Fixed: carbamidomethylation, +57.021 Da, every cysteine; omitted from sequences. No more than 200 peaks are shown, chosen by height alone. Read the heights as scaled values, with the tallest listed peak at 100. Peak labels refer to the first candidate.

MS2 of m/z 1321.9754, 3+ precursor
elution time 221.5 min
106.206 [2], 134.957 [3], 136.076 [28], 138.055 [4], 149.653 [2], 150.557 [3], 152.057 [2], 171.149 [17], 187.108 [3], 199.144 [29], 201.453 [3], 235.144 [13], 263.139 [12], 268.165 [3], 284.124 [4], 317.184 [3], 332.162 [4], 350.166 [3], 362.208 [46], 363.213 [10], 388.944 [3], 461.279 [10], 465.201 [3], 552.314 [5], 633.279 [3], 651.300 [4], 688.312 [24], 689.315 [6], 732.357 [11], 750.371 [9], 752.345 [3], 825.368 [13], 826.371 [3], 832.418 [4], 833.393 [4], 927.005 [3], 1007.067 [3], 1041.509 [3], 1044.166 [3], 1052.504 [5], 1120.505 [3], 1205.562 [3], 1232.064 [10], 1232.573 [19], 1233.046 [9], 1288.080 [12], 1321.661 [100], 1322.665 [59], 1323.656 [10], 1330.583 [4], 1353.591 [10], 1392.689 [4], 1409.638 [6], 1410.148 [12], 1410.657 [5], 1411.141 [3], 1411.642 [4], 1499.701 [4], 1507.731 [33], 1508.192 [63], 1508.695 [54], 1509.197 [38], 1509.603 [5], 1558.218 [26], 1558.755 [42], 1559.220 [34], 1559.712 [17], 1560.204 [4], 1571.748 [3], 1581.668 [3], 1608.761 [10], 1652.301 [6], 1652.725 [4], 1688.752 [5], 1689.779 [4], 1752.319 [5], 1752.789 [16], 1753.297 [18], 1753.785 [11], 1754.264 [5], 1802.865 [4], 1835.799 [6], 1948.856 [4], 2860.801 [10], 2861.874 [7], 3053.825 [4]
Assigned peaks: y6 = 688.31 | y7 +H = 825.37 | y9 +QV = 1052.50 | y11 +YD = 1330.58 | y15 = 1688.75 | y21^2 = 1232.06 | y24^2 +LNQ = 1409.64 | y26^2 +PV = 1507.73 | y27^2 +T = 1558.22 | y31^2 = 1752.32 | b2 +VV = 199.14 | b3 +Y = 362.21 | b4 +V = 461.28 | b7 +SDS = 750.37 | b7-18 = 732.36 | a2 = 171.15 | int VS = 187.11 | int VY-28 = 235.14 | int VY = 263.14 | int YVSD = 465.20 | int PVLNQ = 552.31 | immonium Y = 136.08 | b3+i = 363.21 | y6+i = 689.32 | y7+i = 826.37 | y21^2+i = 1232.57 | y24^2+i = 1410.15 | y24^2+2i = 1410.66
Rank 1: VVYVSDSVTPVLNQPQSEWFGSTLYDQVHPDDVDK
Certainty: 0.90
Modified residues: none | Monoisotopic mass: 3962.8850 Da | Mass error: +4.9 ppm | Bonds covered: 13 of 34 | Protein's organism: Homo sapiens | Observed mass: 3962.904 Da | Residues whose order the peaks leave open: S5-S7, P10-V11, L12-Q14, P15-F20, G21-L24, Y25-D26, Q27-V28, P30-K35

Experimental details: In terms of species, the sample is from Homo sapiens. The digesting enzyme was trypsin. Fragment ions were generated by HCD.